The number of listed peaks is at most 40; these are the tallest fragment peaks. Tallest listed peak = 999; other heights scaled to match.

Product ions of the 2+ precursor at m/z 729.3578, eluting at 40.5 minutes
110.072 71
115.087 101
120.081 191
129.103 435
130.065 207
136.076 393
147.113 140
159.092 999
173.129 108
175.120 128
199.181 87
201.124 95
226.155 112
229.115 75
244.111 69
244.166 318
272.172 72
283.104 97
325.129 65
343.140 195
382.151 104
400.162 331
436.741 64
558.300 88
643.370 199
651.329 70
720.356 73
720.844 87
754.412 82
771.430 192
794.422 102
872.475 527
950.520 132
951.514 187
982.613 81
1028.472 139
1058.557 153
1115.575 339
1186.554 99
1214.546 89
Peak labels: 159.09: immonium W, 872.48: y7, 129.10: y1-H2O, 1115.58: y9, 400.16: b3, 244.17: y2, 643.37: y5, 343.14: b2, 771.43: y6, 1058.56: y8, 147.11: y1, 1028.47: b8, 226.16: y2-H2O, 382.15: b3-H2O, 1186.55: a9, 1214.55: b9, 720.84: precursor-NH3(2+), 720.36: precursor-H2O(2+), 651.33: y10(2+), 325.13: b2-H2O, 436.74: y7(2+)
Proposed sequence: [Formyl]-QWGWTQGRWPK
Estimated confidence: highly likely
Lower-ranked matches: none close
PTMs: formylation on the N-terminus | Formula: C69H92N20O16 | Theoretical neutral mass: 1456.7000 Da | Mass error: +0.7 ppm | Backbone bonds with an ion: 9 of 10 | From protein: Large ribosomal subunit protein uL22 (Rpl17, Q9CPR4) | Taxon: Mus musculus | Residues whose order the peaks leave open: G7-R8

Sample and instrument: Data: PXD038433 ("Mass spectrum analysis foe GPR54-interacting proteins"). Species: Mus musculus. Sample details: strain: RAW264.7; material: macrophage cell line whole-cell lysate; time: 20 minutes; extract: anti-Gpr54 immunoprecipitation, on-bead tryptic digest. Enzymatic digestion was performed using trypsin. MS2 spectra: HCD, acquired on Q Exactive.